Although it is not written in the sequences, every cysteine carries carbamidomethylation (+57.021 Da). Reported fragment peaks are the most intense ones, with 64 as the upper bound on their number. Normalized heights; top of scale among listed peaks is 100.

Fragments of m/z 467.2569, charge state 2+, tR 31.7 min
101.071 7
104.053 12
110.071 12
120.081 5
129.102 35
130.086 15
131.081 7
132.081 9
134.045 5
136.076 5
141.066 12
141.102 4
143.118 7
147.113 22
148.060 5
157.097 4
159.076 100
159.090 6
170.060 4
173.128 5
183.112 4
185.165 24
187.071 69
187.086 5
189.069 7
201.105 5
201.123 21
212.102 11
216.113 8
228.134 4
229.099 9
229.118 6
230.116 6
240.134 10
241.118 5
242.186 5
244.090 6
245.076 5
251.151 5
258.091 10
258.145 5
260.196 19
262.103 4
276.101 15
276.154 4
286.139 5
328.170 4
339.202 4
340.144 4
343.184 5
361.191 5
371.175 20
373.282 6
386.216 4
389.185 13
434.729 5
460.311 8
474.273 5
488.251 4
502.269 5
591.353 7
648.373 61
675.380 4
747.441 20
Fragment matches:
147.113  y1 +K
260.196  y2 +I
373.282  y3 +L
460.311  y4 +S
591.353  y5 +M
648.373  y6 +G
747.441  y7 +V
187.071  b2 +DA
286.139  b3 +V
129.102  y1-H2O
130.086  y1-NH3
242.186  y2-H2O
159.076  a2
258.145  a3
157.097  internal-VG
173.128  internal-SL-CO
183.112  internal-SL-H2O
189.069  internal-GM
201.123  internal-SL
228.134  internal-AVG
258.091  internal-GMS-H2O
276.101  internal-GMS
389.185  internal-GMSL
104.053  imm. M
First choice: DAVGMSLIK
Match probability: 0.99
Precursor mass error: -0.9 ppm; Share of listed intensity explained: 63%; Bond coverage: 7 of 8; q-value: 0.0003; Measured neutral mass: 932.499 Da

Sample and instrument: Species sampled: Salmo salar. Recorded for this sample: material: blood serum. The digest was prepared with trypsin. Instrument: Q Exactive (fragmentation by HCD).